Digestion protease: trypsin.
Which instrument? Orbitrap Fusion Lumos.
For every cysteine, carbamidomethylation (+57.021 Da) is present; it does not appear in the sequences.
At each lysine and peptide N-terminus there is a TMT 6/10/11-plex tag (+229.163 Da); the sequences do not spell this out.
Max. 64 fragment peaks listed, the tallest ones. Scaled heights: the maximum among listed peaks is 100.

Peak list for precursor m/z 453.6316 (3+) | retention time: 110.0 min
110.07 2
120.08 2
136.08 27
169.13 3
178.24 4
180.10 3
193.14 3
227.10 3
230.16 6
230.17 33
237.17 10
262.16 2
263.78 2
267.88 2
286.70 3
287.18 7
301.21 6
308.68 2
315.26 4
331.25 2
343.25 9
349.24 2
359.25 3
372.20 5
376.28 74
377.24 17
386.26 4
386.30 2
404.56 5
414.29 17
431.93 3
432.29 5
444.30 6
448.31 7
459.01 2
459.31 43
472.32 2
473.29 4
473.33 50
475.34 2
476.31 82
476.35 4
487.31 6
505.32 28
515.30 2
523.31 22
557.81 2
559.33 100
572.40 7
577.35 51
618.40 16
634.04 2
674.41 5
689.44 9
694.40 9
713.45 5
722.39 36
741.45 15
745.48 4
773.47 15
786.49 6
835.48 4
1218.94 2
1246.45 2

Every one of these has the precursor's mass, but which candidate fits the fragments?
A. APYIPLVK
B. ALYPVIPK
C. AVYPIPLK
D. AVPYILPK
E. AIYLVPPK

B

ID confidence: 0.99
Marked peaks:
136.08 imm Y
230.17 intact tag
237.17 y_2^2+
301.21 b_1
359.25 y_1-NH3
376.28 y_1
386.30 a_2
414.29 b_2
473.33 y_2
577.35 b_3
674.41 b_4
745.48 a_5
773.47 b_5